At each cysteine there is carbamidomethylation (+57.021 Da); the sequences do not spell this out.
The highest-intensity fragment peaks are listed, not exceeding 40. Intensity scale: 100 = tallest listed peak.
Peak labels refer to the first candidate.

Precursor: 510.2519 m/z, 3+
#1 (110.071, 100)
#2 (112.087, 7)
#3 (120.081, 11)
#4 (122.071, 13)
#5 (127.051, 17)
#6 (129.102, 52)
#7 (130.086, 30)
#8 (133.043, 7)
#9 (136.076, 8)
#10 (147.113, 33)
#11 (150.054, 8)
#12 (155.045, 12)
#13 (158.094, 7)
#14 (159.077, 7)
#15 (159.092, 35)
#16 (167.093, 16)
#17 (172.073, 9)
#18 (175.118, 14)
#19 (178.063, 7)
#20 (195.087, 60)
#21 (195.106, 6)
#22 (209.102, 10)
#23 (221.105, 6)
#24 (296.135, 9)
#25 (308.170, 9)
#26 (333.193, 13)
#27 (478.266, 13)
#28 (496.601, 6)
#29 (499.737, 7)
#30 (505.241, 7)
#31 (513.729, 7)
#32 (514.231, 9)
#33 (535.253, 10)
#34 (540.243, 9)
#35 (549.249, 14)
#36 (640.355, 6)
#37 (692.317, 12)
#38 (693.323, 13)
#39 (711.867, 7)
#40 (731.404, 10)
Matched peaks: immonium H 110.071 | y1-H2O 129.102 | y1-NH3 130.086 | y1 147.113 | immonium W 159.092 | a2 167.093 | b2 195.087 | int HA 209.102 | b3 296.135 | int VHA 308.170 | y2 333.193 | b9^2 513.729 | b10-H2O^2 540.243 | b10^2 549.249 | y5 640.355
Ranking:
- GHTNQDHVHAVWK | firm
Formula: C67H97N23O19
Explained intensity: 63%
Cleavages seen: 7 of 12
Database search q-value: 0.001
Protein match: Transcription termination factor 2 (TTF2, Q9UNY4)
Residues: 525-537
Organism: Homo sapiens
Precursor neutral mass: 1527.734 Da
Residues whose order the peaks leave open: G1-H2, N4-V8

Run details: The analysed material came from Homo sapiens. Sample details: strain: U2OS; material: cells; genotype: TMEM55B wild type-GFP expression (adenovirus); treatment: sodium arsenite; dose: 300 µM; time: 2 h; extract: GFP pull-down, gel band, chymotrypsin digest. The mass spectrometer used was Orbitrap Fusion Lumos, with HCD as the fragmentation method.